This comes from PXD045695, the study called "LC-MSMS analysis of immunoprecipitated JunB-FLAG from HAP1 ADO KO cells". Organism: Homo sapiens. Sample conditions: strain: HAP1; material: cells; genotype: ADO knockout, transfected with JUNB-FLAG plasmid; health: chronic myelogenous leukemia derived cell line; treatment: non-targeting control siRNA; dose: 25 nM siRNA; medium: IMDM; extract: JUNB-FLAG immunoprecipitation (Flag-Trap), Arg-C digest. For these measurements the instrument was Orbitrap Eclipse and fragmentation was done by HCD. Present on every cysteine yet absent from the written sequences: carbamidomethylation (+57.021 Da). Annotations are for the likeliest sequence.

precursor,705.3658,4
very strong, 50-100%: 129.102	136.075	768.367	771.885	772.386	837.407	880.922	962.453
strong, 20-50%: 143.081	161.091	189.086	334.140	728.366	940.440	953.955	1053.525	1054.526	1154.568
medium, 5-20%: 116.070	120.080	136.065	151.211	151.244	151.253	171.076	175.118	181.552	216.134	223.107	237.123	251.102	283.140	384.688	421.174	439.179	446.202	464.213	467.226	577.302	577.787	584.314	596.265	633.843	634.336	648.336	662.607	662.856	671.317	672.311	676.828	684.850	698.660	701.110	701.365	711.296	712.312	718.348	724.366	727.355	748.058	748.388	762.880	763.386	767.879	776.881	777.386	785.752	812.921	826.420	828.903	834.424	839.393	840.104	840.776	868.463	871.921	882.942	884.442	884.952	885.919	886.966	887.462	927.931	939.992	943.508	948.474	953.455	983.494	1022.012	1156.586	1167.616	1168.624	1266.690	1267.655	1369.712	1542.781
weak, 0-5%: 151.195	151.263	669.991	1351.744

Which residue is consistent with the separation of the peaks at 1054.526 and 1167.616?
That is a gap of 113.090, so it matches leucine or isoleucine (L/I) (residue mass 113.084).

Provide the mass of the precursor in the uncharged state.
Neutral mass = 4 × (m/z − 1.00728) = 2817.434 Da.

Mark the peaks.
768.367 [y6] | 136.075 [immonium Y] | 1054.526 [y9] | 334.140 [int(AFD)] | 175.118 [y1] | 983.494 [y8] | 748.388 [y20^3+ M+1] | 826.420 [b15^2+] | 777.386 [b14^2+ M+1] | 884.952 [y16^2+ M+1] | 840.104 [y22^3+] | 464.213 [b4] | 748.058 [y20^3+] | 776.881 [b14^2+] | 384.688 [y6^2+] | 584.314 [y10^2+] | 884.442 [y16^2+] | 701.110 [prec-17^4+] | 648.336 [b6] | 724.366 [y19^3+] | 767.879 [b14-18^2+] | 1022.012 [y18^2+] | 785.752 [y21^3+] | 633.843 [y11^2+] | 676.828 [b12^2+] | 1168.624 [y10 M+1] | 1167.616 [y10] | 671.317 [y5] | 948.474 [y17^2+] | 577.302 [b5] | 120.080 [immonium F] | 727.355 [b13^2+] | 701.365 [prec-17^4+ M+1] | 718.348 [b13-18^2+] | 446.202 [b4-18] | 283.140 [b3-18] | 1266.690 [y11]

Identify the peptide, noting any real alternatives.
GDKYIAKFQGEDTVVIASKPYAFDR (0.99)